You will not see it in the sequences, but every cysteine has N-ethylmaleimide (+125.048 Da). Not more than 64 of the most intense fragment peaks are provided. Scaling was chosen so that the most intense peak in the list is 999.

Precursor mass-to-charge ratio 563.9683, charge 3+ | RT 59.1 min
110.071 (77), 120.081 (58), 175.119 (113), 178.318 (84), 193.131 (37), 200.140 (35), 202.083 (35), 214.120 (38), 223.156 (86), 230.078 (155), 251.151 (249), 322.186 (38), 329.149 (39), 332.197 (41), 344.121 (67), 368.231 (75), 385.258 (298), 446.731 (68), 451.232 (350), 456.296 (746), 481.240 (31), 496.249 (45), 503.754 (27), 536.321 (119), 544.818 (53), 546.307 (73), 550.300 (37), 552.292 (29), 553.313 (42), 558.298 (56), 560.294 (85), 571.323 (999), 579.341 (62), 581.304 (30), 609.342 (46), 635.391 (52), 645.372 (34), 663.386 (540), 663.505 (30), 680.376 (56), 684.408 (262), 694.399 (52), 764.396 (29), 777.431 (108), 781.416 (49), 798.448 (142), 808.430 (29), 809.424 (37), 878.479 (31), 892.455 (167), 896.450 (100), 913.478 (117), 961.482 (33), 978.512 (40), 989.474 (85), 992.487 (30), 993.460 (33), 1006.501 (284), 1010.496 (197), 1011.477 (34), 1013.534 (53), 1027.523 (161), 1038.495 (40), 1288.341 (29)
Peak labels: 175.119 y1 +R | 385.258 y3 +PL | 193.131 y3²⁺ | 456.296 y4 +A | 571.323 y5 +D | 684.408 y6 +L | 798.448 y7 +N | 913.478 y8 +D | 1027.523 y9 +N | 251.151 b2 +HL | 322.186 b3 +A | 451.232 b4 +E | 663.386 b6 +IV | 332.197 b6²⁺ | 777.431 b7 +N | 892.455 b8 +D | 446.731 b8²⁺ | 1006.501 b9 +N | 503.754 b9²⁺ | 560.294 b10²⁺ +L | 368.231 y3-NH3 | 553.313 y5-H2O | 781.416 y7-NH3 | 896.450 y8-NH3 | 1010.496 y9-NH3 | 546.307 b5-H2O | 645.372 b6-H2O | 989.474 b9-NH3 | 223.156 a2 | 635.391 a6 | 558.298 parent-NH3³⁺ | 202.083 int. ND-CO | 214.120 int. VN | 230.078 int. ND | 329.149 int. VND | 344.121 int. NDN | 110.071 imm H
Possible peptides: {"HLAEIVNDNLDAPLR": "99%"}
Monoisotopic mass: 1688.8846 Da
Precursor error: -0.9 ppm
Backbone bonds with an ion: 11 of 14
Order not shown by the fragments: H1-L2, I5-V6, P13-L14

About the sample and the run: Species listed for the study: Yarrowia lipolytica and Rhodotorula toruloides. Recorded for this sample: strain: IFO0880; material: cells; method: label-free data-dependent acquisition, Orbitrap Fusion Lumos. Peptides were generated by digestion with trypsin. Precursors were fragmented using HCD.